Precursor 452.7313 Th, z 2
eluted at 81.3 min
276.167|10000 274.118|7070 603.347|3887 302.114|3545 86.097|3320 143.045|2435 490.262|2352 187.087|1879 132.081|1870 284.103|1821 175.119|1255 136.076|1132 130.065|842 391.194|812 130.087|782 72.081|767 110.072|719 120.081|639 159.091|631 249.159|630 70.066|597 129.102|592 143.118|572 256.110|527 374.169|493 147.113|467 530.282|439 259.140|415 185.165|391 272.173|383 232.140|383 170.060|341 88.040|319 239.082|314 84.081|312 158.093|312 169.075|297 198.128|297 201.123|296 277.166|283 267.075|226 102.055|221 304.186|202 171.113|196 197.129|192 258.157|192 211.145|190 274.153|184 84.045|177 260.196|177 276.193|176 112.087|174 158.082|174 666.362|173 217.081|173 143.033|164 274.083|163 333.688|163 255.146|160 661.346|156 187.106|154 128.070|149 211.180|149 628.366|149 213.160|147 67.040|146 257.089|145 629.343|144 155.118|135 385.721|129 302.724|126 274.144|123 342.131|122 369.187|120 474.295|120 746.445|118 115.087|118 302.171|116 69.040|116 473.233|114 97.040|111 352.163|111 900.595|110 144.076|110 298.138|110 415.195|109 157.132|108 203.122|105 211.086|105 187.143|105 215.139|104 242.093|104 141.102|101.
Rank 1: DWIVDTR - 95%
Modifications: none | Molecular formula: C40H61N11O13 | Monoisotopic mass: 903.4450 Da | Precursor mass error: +3.3 ppm | Intensity explained: 62% | Cleavages seen: 5 of 6 | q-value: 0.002 | Taxon: Caenorhabditis elegans | Residues the ladder does not order: D1-W2
Assigned peaks: y2 = 276.17, a2 = 274.12, y5 = 603.35, b2 = 302.11, imm(L/I) = 86.10, y4 = 490.26, b2-H2O = 284.10, y1 = 175.12, y3 = 391.19, imm(V) = 72.08, imm(W) = 159.09, y3-NH3 = 374.17, y2-NH3 = 259.14, int. IV-CO = 185.17, a1 = 88.04, y1-NH3 = 158.09, y2-H2O = 258.16, imm(R-NH3) = 112.09, int. DT = 217.08, int. IV = 213.16, y4-NH3 = 473.23, b3 = 415.20

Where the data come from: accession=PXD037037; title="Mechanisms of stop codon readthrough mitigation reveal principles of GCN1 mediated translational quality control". The study's record names Caenorhabditis elegans and Homo sapiens. Digested with trypsin. The peptide ions were fragmented by HCD; the mass spectrometer was Q Exactive HF.